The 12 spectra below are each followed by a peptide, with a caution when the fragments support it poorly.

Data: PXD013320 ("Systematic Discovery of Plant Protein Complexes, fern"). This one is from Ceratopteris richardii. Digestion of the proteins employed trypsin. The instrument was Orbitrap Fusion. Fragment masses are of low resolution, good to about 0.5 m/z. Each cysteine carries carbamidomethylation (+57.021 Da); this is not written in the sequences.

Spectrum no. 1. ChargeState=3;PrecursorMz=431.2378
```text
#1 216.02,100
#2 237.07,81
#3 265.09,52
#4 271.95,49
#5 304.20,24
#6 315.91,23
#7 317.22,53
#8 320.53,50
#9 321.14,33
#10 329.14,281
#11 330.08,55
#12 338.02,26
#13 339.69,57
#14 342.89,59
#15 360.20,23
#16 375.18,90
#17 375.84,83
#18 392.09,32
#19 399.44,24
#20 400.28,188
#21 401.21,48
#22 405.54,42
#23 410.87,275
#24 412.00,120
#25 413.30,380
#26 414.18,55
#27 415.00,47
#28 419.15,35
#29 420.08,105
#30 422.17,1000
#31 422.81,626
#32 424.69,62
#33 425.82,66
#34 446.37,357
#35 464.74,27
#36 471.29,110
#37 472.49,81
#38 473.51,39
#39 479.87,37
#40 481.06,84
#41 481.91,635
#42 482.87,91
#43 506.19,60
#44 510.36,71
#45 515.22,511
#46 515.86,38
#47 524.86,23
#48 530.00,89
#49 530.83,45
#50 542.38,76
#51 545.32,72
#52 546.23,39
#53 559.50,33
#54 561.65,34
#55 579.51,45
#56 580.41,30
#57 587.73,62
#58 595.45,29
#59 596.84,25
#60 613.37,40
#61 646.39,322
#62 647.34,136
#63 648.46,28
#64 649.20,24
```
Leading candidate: ARPGPQAAAAAGPR picked at isotope +1
Conf.: good, 90%
Intensity explained: 28%
Interpreted peaks:
329.14,y3
400.28,y4
471.29,y5
542.38,y6
613.37,y7
375.18,b8^2
410.87,b9^2
446.37,b10^2
481.91,b11^2
401.21,y4 M+1

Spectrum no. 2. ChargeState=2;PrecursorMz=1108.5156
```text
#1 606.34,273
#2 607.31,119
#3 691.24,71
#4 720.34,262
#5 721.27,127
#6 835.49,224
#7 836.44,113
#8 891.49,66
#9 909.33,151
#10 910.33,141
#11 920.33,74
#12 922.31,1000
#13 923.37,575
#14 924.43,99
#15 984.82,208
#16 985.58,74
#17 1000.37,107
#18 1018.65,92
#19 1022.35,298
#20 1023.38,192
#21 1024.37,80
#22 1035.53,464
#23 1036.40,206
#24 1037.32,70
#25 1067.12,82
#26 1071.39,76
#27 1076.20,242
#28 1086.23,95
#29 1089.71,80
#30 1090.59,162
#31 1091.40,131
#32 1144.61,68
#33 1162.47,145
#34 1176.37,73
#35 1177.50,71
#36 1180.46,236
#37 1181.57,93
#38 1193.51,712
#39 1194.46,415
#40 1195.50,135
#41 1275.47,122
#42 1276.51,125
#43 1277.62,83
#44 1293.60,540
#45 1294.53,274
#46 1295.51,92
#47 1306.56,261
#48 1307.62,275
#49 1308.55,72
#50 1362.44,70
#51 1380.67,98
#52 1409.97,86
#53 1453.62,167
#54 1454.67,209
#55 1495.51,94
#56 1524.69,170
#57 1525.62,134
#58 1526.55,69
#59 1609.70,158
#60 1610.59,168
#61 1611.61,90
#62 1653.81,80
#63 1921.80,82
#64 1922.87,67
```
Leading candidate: VFEGEEAM(ox)LSALSDNPQSFK picked at isotope +1
Conf.: firm, 99%
Intensity explained: 75%
Interpreted peaks:
606.34,y5
720.34,y6
835.49,y7
922.31,y8
1035.53,y9
1193.51,y11
1306.56,y12
1453.62,y13
1524.69,y14
1653.81,y15
920.33,y17^2
984.82,y18^2
691.24,b6
909.33,b8
1022.35,b9
1180.46,b11
1293.60,b12
1380.67,b13
1495.51,b14
1609.70,b15
1921.80,b18
1176.37,y11-NH3
891.49,b8-H2O
1162.47,b11-H2O
1275.47,b12-H2O
1362.44,b13-H2O
607.31,y5 M+1
721.27,y6 M+1
836.44,y7 M+1
923.37,y8 M+1
1023.38,b9 M+1
1036.40,y9 M+1
1181.57,b11 M+1
1194.46,y11 M+1
1294.53,b12 M+1
1525.62,y14 M+1
1610.59,b15 M+1
1922.87,b18 M+1

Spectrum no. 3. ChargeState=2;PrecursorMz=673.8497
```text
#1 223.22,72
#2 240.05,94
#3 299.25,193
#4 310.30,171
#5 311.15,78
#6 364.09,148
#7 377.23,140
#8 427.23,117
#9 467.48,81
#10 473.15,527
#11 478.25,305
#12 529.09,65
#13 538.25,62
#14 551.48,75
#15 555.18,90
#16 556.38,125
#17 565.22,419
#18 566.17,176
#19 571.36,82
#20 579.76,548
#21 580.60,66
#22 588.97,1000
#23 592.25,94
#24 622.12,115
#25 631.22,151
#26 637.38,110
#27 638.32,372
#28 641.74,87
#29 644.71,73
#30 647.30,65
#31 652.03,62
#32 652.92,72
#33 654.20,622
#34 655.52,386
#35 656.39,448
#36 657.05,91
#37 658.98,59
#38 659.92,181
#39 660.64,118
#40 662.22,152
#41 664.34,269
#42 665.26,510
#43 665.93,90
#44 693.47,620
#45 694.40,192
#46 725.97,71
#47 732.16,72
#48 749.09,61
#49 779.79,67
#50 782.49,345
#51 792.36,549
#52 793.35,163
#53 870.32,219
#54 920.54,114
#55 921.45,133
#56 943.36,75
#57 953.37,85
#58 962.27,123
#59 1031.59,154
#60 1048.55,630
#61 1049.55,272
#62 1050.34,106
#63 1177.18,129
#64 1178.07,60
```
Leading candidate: AVQQQVQSTTEK
Conf.: firm, 99%
Precursor mass error: +0.8 ppm; Intensity explained: 56%
Interpreted peaks:
377.23,y3
478.25,y4
565.22,y5
693.47,y6
792.36,y7
920.54,y8
1048.55,y9
588.97,y10^2
638.32,y11^2
299.25,b3
427.23,b4
555.18,b5
654.20,b6
782.49,b7
1031.59,y9-NH3
538.25,b5-NH3
637.38,b6-NH3
953.37,b9-NH3
665.26,prec-H2O^2
566.17,y5 M+1
694.40,y6 M+1
793.35,y7 M+1
1049.55,y9 M+1

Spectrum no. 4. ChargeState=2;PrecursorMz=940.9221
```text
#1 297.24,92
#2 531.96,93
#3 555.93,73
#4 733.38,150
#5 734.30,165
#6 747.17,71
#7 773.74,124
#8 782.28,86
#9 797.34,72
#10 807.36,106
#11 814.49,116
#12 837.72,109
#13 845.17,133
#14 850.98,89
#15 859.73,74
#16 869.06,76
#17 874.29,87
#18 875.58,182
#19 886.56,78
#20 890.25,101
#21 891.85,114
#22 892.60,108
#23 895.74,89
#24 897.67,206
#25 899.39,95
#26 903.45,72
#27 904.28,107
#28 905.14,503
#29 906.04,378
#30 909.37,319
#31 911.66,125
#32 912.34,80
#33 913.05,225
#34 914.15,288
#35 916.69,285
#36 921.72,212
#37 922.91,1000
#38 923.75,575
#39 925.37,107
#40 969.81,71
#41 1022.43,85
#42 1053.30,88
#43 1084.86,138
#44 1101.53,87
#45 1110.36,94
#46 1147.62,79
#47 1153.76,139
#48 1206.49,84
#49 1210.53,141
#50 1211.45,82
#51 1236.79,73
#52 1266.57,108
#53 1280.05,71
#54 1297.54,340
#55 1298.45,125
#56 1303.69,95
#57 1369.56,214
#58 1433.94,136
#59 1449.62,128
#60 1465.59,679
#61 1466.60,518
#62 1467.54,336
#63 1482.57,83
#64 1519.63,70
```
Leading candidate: ATDQPASTSIQSDESSEK
Conf.: fair, 80%
Also possible: something unlisted (speculative, 20%)
Interpreted peaks:
909.37,y8
1022.43,y9
1210.53,y11
1297.54,y12
1465.59,y14
733.38,y14^2
797.34,y15^2
905.14,y17^2
1211.45,y11 M+1
1298.45,y12 M+1
1466.60,y14 M+1

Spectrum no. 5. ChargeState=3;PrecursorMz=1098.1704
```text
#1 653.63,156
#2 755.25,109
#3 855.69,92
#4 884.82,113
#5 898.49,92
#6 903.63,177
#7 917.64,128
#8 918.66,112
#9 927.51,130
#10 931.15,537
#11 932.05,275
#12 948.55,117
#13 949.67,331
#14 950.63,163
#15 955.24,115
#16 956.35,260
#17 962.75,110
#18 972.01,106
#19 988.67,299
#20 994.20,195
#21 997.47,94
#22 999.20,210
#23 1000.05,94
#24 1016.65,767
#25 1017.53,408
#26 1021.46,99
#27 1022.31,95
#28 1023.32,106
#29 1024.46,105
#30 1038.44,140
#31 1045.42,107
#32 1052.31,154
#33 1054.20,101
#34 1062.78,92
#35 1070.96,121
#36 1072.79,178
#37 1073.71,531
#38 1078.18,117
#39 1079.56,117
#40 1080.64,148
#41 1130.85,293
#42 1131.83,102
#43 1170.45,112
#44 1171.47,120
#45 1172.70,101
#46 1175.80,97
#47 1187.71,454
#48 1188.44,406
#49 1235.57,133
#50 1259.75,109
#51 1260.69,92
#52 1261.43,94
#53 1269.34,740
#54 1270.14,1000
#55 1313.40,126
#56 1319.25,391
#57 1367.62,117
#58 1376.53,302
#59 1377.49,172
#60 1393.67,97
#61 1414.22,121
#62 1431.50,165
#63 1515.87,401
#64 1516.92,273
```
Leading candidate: VYDYDVYNDLGNPDEDVDFTRPVLGGSEK picked at isotope +1
Conf.: tentative, 55%
Also possible: VYDYDVYNDLGN(deam)PDEDVDFTRPVLGGSEK (speculative, 25%); VYDYDVYN(deam)DLGNPDEDVDFTRPVLGGSEK (speculative, 5%)
Either deamidation, or the instrument picked a heavier isotope.
Interpreted peaks for the leading candidate:
931.15,y17^2
1016.65,y19^2
1130.85,y21^2
1187.71,y22^2
1269.34,y23^2
1376.53,y25^2
755.25,b6
1431.50,b12
994.20,b17^2
1175.80,b20^2

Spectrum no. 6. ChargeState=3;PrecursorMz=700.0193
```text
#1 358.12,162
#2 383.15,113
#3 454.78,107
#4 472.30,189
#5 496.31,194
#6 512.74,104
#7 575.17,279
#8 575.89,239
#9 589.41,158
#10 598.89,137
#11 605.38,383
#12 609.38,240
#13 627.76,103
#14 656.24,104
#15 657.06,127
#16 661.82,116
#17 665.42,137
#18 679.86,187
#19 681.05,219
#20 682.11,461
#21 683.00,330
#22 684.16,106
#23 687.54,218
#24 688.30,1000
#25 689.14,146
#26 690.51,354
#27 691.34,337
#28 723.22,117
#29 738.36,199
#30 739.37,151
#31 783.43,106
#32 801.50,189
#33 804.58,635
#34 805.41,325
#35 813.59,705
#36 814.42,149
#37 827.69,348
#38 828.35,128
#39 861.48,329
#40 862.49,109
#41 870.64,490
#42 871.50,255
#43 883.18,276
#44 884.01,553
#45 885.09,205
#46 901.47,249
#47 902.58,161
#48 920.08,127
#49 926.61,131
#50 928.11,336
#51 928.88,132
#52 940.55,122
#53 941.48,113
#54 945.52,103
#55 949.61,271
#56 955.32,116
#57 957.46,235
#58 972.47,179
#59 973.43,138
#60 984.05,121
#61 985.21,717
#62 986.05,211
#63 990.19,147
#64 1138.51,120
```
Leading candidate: KAEDFDKYQAYELIHAR picked at isotope +1
Conf.: firm, 99%
Intensity explained: 29%
Interpreted peaks:
383.15,y3
496.31,y4
609.38,y5
738.36,y6
901.47,y7
972.47,y8
827.69,y13^2
949.61,y15^2
985.21,y16^2
598.89,b10^2
801.50,b13^2
926.61,b15^2
688.30,b6-H2O
689.14,b6-H2O M+1
902.58,y7 M+1
973.43,y8 M+1

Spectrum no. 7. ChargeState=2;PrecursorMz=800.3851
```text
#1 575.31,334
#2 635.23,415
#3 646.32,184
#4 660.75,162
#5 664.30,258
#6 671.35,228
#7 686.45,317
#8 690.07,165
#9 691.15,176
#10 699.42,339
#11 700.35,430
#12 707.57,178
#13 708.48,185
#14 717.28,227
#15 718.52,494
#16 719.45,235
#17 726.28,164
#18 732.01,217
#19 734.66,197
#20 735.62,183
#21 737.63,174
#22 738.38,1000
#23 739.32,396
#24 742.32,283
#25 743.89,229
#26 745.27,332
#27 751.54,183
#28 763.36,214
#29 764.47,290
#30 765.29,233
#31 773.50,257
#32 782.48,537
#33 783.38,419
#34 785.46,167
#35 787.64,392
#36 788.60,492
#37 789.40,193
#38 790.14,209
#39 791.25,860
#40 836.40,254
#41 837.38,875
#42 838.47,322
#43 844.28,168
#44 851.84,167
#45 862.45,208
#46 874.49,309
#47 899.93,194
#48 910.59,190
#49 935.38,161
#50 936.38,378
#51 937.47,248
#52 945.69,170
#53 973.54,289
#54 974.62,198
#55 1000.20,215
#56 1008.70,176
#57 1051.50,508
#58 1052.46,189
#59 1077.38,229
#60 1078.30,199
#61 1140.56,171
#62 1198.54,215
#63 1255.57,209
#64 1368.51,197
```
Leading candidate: LSGSGFDVVYDIN(deam)GR
Conf.: good, 95%
Precursor mass error: -1.3 ppm; Intensity explained: 39%
Interpreted peaks:
575.31,y5
738.38,y6
837.38,y7
936.38,y8
1051.50,y9
1198.54,y10
1255.57,y11
700.35,y13^2
743.89,y14^2
664.30,b7
763.36,b8
862.45,b9
1140.56,b11
646.32,b7-H2O
791.25,prec-H2O^2
739.32,y6 M+1
838.47,y7 M+1
937.47,y8 M+1
1052.46,y9 M+1

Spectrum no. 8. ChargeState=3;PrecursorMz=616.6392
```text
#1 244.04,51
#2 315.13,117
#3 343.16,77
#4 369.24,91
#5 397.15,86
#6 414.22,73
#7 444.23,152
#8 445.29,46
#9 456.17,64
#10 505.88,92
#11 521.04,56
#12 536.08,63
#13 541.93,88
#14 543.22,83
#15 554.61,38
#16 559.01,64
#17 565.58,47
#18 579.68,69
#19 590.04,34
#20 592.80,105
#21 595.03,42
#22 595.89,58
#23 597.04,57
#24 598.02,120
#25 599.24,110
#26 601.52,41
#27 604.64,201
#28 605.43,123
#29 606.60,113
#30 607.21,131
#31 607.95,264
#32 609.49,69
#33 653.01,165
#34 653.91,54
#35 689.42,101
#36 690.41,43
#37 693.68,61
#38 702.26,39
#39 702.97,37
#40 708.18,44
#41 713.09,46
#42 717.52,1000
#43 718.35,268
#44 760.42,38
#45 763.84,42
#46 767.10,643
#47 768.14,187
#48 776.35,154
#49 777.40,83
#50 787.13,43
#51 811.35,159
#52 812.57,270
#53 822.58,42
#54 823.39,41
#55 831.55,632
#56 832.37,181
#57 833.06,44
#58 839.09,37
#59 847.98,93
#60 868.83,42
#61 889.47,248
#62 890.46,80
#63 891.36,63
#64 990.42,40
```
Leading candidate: ANEVESFFAVHGDPSIK picked at isotope +1
Conf.: firm, 99%
Intensity explained: 41%
Interpreted peaks:
444.23,y4
536.08,y10^2
609.49,y11^2
653.01,y12^2
717.52,y13^2
767.10,y14^2
831.55,y15^2
592.80,y16^3
315.13,b3
414.22,b4
543.22,b5
397.15,b4-NH3
445.29,y4 M+1

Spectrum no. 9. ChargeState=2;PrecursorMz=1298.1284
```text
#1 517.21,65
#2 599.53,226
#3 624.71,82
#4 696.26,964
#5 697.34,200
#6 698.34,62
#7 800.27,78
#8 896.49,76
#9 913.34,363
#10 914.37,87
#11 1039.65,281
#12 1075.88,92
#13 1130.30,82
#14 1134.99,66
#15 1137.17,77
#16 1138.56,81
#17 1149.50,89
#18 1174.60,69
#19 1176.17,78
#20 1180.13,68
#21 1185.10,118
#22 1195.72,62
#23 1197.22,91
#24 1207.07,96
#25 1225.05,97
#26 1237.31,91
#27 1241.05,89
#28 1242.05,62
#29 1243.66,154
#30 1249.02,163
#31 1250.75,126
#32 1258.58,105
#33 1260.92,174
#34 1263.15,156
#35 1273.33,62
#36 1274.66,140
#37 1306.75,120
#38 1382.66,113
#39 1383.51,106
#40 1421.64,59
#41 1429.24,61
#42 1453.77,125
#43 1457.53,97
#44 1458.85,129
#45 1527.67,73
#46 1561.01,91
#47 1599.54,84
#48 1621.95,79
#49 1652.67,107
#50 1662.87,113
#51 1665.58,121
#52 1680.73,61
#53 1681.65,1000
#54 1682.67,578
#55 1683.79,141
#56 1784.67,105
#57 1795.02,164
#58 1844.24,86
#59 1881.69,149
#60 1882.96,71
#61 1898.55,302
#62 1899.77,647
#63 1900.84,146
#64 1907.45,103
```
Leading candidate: FAVQAPGEIPYNGIYYDPPPEEK picked at isotope +1
Conf.: fair, 65%
Also possible: FAVQAPGEIPYN(deam)GIYYDPPPEEK (speculative, 20%); something unlisted (speculative, 15%)
Either deamidation, or the instrument picked a heavier isotope.
Interpreted peaks for the leading candidate:
696.26,y6
1250.75,y10
1421.64,y12
1681.65,y14
1795.02,y15
1039.65,y18^2
517.21,b5
800.27,b8
913.34,b9
1457.53,b14
1898.55,b17
896.49,b9-NH3
1881.69,b17-NH3
697.34,y6 M+1
914.37,b9 M+1
1682.67,y14 M+1

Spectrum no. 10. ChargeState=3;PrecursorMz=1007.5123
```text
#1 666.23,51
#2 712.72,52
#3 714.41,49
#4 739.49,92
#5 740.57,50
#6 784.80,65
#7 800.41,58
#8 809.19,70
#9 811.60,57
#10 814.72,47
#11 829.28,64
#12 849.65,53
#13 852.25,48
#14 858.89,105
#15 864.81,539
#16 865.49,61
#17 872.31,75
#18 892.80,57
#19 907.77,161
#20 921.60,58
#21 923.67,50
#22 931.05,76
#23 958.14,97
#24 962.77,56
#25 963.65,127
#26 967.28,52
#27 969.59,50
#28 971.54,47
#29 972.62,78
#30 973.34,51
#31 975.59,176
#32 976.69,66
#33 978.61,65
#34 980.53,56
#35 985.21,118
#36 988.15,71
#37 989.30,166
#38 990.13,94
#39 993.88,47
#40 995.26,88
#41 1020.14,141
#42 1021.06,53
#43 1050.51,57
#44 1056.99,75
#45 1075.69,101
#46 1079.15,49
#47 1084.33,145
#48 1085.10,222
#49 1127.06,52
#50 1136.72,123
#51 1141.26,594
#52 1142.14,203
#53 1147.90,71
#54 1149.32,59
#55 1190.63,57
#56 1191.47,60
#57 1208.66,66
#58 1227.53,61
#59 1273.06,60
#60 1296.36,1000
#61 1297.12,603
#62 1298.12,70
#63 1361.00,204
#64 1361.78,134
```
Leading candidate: IWEPNVIEPTLTTTAAAGTDVFDHPPAR picked at isotope +1
Conf.: good, 90%
Intensity explained: 41%
Interpreted peaks:
971.54,y19^2
1020.14,y20^2
1084.33,y21^2
1141.26,y22^2
1190.63,y23^2
1296.36,y25^2
1361.00,y26^2
907.77,y26^3
739.49,b6
1075.69,y21-H2O^2
864.81,y17^2 or y25^3
740.57,b6 M+1

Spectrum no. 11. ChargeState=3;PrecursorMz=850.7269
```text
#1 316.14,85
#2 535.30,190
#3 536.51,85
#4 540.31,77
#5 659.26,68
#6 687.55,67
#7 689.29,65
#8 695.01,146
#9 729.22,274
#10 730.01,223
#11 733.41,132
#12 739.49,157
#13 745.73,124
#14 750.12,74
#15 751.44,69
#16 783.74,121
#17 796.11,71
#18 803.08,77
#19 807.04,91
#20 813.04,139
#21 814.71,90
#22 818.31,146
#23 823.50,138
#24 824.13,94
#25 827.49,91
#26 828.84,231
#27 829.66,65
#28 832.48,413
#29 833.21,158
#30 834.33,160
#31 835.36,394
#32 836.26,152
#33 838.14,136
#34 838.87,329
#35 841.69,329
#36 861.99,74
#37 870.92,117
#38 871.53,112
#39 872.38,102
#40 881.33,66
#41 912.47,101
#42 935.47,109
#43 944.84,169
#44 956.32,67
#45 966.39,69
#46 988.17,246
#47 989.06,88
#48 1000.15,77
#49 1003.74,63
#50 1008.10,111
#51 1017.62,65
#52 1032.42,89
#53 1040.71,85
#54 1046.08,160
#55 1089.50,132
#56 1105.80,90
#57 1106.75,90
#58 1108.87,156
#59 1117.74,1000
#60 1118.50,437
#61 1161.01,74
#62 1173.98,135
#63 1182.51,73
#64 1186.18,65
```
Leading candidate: WEGSDSM(ox)APAIATGSHTDAIPFSGK picked at isotope +1
Conf.: firm, 99%
Intensity explained: 34%
Interpreted peaks:
535.30,y5
834.33,y8
935.47,y9
695.01,y14^2
751.44,y15^2
835.36,y17^2
870.92,y18^2
944.84,y19^2
988.17,y20^2
1089.50,y22^2
1117.74,y23^2
1182.51,y24^2
316.14,b2
739.49,b15^2
1008.10,b20^2
861.99,y18-H2O^2

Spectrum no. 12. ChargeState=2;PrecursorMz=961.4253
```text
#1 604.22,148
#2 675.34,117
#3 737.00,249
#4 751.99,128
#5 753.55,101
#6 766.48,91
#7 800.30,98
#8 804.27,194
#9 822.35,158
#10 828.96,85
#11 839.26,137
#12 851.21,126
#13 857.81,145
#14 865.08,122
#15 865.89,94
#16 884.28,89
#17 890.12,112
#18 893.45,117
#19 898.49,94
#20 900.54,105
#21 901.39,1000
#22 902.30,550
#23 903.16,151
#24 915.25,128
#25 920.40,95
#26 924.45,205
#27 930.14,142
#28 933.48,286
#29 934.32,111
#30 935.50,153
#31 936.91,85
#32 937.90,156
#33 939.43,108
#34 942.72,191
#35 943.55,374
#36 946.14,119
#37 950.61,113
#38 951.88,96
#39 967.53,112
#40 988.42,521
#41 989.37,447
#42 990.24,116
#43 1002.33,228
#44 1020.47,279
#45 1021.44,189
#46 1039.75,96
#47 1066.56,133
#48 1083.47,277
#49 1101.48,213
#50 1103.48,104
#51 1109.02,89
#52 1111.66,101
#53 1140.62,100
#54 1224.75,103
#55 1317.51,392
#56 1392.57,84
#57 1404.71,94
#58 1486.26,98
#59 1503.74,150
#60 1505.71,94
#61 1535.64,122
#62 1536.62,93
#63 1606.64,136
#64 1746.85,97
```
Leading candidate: GQEAMSDTLSPEAWDQR picked at isotope +1
Conf.: firm, 99%
Intensity explained: 47%
Interpreted peaks:
675.34,y5
804.27,y6
901.39,y7
988.42,y8
1101.48,y9
1404.71,y12
1535.64,y13
1606.64,y14
933.48,b9
1020.47,b10
1503.74,b14
1083.47,y9-H2O
1002.33,b10-H2O
604.22,b6 or y4
1317.51,y11 or b13
951.88,prec-H2O^2
902.30,y7 M+1
934.32,b9 M+1
1021.44,b10 M+1
1536.62,y13 M+1